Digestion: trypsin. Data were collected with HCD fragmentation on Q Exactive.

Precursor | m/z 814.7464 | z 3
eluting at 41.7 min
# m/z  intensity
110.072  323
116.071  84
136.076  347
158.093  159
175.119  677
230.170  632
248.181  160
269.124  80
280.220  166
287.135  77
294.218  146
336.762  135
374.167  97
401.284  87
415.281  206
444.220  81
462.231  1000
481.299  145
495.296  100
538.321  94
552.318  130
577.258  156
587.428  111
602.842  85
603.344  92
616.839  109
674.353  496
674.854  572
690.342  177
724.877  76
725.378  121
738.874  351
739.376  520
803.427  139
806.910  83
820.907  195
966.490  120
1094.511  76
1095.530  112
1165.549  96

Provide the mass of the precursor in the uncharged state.
2441.217 Da, the result of (m/z minus 1.00728) times 3.

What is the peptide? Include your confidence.
(tmt)-K(tmt)IEC(cam)NEDEYILDASER
Certainty: 99%
Alternative assignments: none

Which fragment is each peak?
136.08 (immonium Y); 158.09 (y1-17); 175.12 (y1); 230.17 (intact tag); 287.14 (y2-17); 294.22 (b1(2+)); 374.17 (y3-17); 415.28 (b3(2+)); 444.22 (y4-18); 462.23 (y4); 495.30 (b4(2+)); 552.32 (b5(2+)); 577.26 (y5); 587.43 (b1); 616.84 (b6(2+)); 674.35 (b7(2+)); 674.85 (b7(2+) iso1); 690.34 (y6); 738.87 (b8(2+)); 739.38 (b8(2+) iso1); 803.43 (y7); 966.49 (y8); 1095.53 (y9)

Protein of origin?
Ferredoxin, apicoplast (FD, Q8IED5), residues 111 to 126.

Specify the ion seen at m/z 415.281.
m/z 415.281 is identified as b3(2+), representing the first 3 residues (KIE), charge 2+.

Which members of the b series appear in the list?
b1, b3, b4, b5, b6, b7 and b8.

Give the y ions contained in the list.
y1, y4, y5, y6, y7, y8 and y9.